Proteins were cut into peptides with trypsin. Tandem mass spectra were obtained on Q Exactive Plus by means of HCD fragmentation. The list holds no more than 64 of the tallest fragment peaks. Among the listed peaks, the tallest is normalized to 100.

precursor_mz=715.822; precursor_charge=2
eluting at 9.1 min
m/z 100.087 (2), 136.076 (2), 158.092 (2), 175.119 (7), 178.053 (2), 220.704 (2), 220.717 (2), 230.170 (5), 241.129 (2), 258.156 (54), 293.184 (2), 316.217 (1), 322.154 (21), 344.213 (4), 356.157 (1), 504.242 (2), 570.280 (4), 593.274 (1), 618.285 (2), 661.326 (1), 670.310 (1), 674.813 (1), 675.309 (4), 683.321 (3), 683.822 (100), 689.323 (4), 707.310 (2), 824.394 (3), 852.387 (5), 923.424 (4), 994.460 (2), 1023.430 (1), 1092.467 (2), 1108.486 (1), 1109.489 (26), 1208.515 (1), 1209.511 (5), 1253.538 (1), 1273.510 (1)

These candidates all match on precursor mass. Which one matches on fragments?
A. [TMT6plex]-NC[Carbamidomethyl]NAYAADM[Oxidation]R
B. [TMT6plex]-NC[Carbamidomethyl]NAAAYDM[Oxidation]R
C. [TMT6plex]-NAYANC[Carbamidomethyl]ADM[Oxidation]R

A; [TMT6plex]-NC[Carbamidomethyl]NAYAADM[Oxidation]R. How many b and y ions does each candidate match? 10 for A, 8 for B and 6 for C.

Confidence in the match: firm, 99%
Labelled peaks: {"imm(Y)": 136.076, "y1-NH3": 158.092, "y1": 175.119, "intact tag": 230.170, "y2-CH4SO": 258.156, "a1": 316.217, "y2": 322.154, "b1": 344.213, "b2": 504.242, "b3": 618.285, "a4": 661.326, "precursor-CH4SO++": 683.822, "b4": 689.323, "precursor-NH3++": 707.310, "a5": 824.394, "b5": 852.387, "b6": 923.424, "b7": 994.460, "y9-CH4SO": 1023.430, "b8-NH3": 1092.467, "b8": 1109.489}